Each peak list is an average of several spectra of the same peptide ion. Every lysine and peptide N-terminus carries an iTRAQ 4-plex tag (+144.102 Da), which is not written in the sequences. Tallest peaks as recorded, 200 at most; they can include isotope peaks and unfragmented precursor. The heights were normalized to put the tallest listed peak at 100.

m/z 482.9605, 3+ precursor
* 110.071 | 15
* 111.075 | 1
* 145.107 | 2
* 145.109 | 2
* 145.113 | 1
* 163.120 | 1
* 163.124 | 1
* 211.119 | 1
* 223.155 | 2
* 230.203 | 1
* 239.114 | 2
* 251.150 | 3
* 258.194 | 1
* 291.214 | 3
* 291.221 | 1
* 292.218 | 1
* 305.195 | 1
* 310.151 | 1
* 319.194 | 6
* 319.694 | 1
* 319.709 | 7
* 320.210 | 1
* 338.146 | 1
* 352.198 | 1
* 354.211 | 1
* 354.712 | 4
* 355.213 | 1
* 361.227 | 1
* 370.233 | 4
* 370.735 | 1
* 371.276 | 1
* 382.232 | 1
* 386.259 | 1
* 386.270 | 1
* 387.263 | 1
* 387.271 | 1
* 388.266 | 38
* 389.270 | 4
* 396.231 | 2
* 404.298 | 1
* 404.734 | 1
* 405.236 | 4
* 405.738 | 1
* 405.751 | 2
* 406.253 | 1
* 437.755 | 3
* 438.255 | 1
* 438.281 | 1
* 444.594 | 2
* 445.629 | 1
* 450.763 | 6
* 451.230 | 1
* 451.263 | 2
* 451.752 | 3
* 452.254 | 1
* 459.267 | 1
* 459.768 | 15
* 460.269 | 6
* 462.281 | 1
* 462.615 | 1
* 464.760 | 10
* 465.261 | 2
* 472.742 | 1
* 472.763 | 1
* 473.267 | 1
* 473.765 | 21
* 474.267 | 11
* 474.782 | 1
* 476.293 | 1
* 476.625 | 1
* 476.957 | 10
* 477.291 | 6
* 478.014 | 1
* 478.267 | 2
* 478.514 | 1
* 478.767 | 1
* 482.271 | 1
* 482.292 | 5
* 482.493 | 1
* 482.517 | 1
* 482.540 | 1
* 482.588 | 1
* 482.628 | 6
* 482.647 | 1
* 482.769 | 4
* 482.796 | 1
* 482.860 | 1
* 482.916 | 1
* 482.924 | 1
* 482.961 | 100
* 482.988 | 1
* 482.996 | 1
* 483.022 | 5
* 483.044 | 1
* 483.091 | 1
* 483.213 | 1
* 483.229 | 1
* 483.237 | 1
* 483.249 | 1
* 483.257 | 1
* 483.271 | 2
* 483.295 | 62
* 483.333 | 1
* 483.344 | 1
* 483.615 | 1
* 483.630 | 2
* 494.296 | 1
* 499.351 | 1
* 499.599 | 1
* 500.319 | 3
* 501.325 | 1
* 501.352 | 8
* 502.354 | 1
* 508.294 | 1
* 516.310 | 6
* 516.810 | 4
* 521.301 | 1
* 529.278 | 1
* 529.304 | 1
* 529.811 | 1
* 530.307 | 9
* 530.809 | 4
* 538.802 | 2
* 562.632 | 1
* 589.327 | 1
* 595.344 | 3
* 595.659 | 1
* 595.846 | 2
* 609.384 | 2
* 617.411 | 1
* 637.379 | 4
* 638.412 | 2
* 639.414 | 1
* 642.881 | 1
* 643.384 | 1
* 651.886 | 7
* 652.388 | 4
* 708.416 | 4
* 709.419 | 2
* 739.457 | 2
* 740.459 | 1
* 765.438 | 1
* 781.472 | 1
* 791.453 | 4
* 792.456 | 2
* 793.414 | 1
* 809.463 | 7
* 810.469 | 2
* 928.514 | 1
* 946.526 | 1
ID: LIEHATHLPK (0.99)
Mods: only the fixed ones
Elemental formula: C61[13C]6H111N17[15N]2O16
Share of listed intensity explained: 63%
Order not shown by the fragments: none
Matched peaks: 110.071 immonium H | 111.075 immonium H iso1 | 145.109 whole tag | 211.119 internal TH-CO | 223.155 internal HL-CO | 239.114 internal TH | 251.150 internal HL | 258.194 b1+ | 291.214 y1+ | 292.218 y1+ iso1 | 310.151 internal HAT | 319.194 b4++ | 319.694 b4++ iso1 | 319.709 y4++ | 320.210 y4++ iso1 | 338.146 internal EHA | 352.198 internal THL | 354.712 b5++ | 355.213 b5++ iso1 | 361.227 y5-H2O++ | 370.233 y5++ | 370.735 y5++ iso1 | 371.276 b2+ | 388.266 y2+ | 389.270 y2+ iso1 | 396.231 b6-H2O++ | 405.236 b6++ | 405.738 b6++ iso1 | 405.751 y6++ | 406.253 y6++ iso1 | 451.230 internal IEHA | 464.760 b7-H2O++ | 465.261 b7-H2O++ iso1 | 473.765 b7++ | 474.267 b7++ iso1 | 476.957 precursor-H2O+++ | 477.291 precursor-H2O+++ iso1 | 482.961 precursor+++ | 483.344 y3-H2O+ | 500.319 b3+ | 501.325 b3+ iso1 | 501.352 y3+ | 502.354 y3+ iso1 | 521.301 b8-H2O++ | 530.307 b8++ | 530.809 b8++ iso1 | 538.802 y8++ | 595.344 y9++ | 595.846 y9++ iso1 | 609.384 a4+ | 637.379 b4+ | 638.412 y4+ | 639.414 y4+ iso1 | 708.416 b5+ | 709.419 b5+ iso1 | 739.457 y5+ | 740.459 y5+ iso1 | 781.472 a6+ | 791.453 b6-H2O+ | 792.456 b6-H2O+ iso1 | 809.463 b6+ | 810.469 b6+ iso1 | 928.514 b7-H2O+ | 946.526 b7+

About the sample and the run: The sample was taken from Plasmodium falciparum. These are HCD spectra.